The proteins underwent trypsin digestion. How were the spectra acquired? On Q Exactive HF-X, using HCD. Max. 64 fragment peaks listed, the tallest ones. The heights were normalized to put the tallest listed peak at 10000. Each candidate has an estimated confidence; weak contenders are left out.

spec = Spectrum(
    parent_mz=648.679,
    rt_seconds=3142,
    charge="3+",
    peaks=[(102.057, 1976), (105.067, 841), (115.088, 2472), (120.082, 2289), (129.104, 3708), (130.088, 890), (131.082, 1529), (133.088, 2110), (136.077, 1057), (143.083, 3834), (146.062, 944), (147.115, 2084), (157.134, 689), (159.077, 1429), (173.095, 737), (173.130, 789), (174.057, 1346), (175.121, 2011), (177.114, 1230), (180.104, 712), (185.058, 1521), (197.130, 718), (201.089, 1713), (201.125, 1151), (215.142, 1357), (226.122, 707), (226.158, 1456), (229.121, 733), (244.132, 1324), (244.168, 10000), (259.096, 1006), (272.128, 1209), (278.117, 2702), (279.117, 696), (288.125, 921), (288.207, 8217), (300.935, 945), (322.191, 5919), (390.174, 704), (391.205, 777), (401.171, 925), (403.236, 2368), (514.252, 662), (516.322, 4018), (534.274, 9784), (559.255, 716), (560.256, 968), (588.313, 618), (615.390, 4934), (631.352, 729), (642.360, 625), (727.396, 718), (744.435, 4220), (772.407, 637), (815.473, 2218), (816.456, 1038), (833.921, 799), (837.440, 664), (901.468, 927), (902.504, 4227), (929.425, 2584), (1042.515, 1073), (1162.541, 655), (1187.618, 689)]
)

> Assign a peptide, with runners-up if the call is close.
  AAEELDKN(deam)GISAEVLDLR | strong, 90%

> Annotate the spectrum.
175.121,y1
288.207,y2
403.236,y3
516.322,y4
615.390,y5
744.435,y6
815.473,y7
902.504,y8
901.468,y16²⁺
143.083,b2
272.128,b3
401.171,b4
514.252,b5
929.425,b9
1042.515,b10
115.088,a2
244.132,a3
288.125,internal-SAE
102.057,Imm-E

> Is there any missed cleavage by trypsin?
n = 1; after K7.

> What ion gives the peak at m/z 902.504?
m/z 902.504 = y8; the last 8 residues (SAEVLDLR), charge 1+.